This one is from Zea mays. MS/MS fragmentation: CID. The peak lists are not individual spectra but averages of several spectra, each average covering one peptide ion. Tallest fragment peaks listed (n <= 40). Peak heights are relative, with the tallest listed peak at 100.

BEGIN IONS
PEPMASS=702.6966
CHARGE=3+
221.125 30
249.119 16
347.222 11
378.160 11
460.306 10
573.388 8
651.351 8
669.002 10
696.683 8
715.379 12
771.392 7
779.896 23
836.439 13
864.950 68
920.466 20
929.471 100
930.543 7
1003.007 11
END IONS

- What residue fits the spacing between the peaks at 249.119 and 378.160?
  Peak-to-peak difference 129.041; matches glutamate (E), residue mass 129.043.

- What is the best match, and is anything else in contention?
  TFEGLEQSFHEDIILLSK, high

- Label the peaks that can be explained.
  a2 (221.125) | b2 (249.119) | y3 (347.222) | b3 (378.160) | y4 (460.306) | y5 (573.388) | y11++ (651.351) | y17+++ (669.002) | p-H2O+++ (696.683) | y12++ (715.379) | y13-NH3++ (771.392) | y13++ (779.896) | y14++ (836.439) | y15++ (864.950) | y16-H2O++ (920.466) | y16++ (929.471) | y8 (930.543) | y17++ (1003.007)